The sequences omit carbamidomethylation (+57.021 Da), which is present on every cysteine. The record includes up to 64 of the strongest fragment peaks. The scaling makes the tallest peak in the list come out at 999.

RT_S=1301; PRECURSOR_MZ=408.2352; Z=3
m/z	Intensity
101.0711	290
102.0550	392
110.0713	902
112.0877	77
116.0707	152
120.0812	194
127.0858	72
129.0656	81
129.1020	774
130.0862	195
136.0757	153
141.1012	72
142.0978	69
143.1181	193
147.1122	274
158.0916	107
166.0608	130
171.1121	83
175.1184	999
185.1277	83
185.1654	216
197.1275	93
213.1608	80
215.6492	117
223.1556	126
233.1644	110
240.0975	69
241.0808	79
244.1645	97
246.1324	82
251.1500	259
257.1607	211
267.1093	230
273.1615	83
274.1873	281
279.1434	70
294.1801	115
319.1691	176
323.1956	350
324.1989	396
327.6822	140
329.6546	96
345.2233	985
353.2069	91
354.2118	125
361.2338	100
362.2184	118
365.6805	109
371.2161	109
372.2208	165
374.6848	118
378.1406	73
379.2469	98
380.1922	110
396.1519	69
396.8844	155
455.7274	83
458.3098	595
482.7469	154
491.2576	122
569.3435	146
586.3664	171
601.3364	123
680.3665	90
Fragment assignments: 101.0711 immonium Q, 102.0550 immonium E, 110.0713 immonium H, 112.0877 immonium R-NH3, 143.1181 internal AV-CO, 158.0916 y1-NH3, 171.1121 internal AV, 175.1184 y1, 185.1277 internal LA, 223.1556 internal IH-CO, 246.1324 b4-NH3++, 251.1500 internal IH, 257.1607 y2-NH3, 267.1093 internal HE, 274.1873 y2, 319.1691 b5++, 345.2233 y3, 361.2338 b3-H2O, 362.2184 b3-NH3, 374.6848 b6-NH3++, 378.1406 internal HEE-H2O, 379.2469 b3, 380.1922 internal IHE, 396.1519 internal HEE, 458.3098 y4, 482.7469 y8-NH3++, 491.2576 y8++, 569.3435 y5-NH3, 586.3664 y5
Top hit: KIHEEQLAVR (confident, 99%)
Modifications: none | Chemical formula: C53H91N17O16 | Calculated mass: 1221.6830 Da | Explained intensity: 58% | Bond coverage: 7 of 9 | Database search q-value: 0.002 | Stretches of unproven order: K1-I2

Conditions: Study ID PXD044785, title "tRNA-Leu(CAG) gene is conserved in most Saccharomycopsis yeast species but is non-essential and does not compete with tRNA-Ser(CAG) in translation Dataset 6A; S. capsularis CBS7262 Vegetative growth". Source organism: Saccharomycopsis capsularis. Experimental condition: strain: CBS7262; material: cells; time: vegetative growth, 3 days; medium: YPD agar. Proteolytic enzyme: trypsin. The fragmentation method was HCD, and the measurements were made on Q Exactive.